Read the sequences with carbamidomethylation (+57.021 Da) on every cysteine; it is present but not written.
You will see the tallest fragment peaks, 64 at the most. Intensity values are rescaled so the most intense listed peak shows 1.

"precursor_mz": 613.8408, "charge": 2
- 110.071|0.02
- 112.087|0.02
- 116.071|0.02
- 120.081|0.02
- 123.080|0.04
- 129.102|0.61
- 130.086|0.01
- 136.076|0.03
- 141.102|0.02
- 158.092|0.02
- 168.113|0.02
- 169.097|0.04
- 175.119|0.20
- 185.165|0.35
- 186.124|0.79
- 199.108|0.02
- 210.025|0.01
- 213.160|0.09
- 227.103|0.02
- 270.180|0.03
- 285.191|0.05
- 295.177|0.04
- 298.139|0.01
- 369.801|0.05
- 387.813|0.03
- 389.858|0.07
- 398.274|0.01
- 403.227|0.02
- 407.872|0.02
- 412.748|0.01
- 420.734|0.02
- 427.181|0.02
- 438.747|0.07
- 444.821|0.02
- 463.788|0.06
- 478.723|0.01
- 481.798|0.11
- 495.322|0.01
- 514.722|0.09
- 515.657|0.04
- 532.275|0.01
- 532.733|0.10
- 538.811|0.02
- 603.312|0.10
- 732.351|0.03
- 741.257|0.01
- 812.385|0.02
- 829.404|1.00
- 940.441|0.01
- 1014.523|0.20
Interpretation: LVGKPEAEIDR
Estimated confidence: firm, 99%
Alternative assignments: nothing close
Calculated mass: 1225.6667 Da
Error: +0.3 ppm
Intensity explained: 65%
Backbone bonds with an ion: 8 of 10
Measured neutral mass: 1225.667 Da
Stretches of unproven order: L1-V2, I9-D10
Assigned peaks: 829.40 (y7) | 186.12 (GK internal) | 185.17 (a2) | 175.12 (y1) | 1014.52 (y9) | 603.31 (y5) | 213.16 (b2) | 285.19 (VGK internal) | 732.35 (y6) | 270.18 (b3) | 403.23 (y3) | 427.18 (PEAE internal) | 227.10 (PE internal) | 112.09 (imm. R-NH3) | 199.11 (PE-CO internal) | 158.09 (y1-NH3) | 812.39 (y7-NH3) | 398.27 (b4) | 298.14 (PEA internal) | 495.32 (b5) | 532.28 (y4)

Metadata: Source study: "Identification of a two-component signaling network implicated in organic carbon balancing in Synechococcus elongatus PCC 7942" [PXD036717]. The sample derives from Synechococcus elongatus PCC 7942 = FACHB-805. Experimental condition: strain: PCC 7942; material: cells; genotype: sucrose export strain (CscB-SPS); extract: streptavidin-enriched biotinylated proteins; comparison: ManS-APEX2 bait versus parent strain without fusion. Protease for the digest: trypsin. Instrument | Q Exactive. Where isotope peaks gave a fragment's charge, it was converted to its singly charged m/z.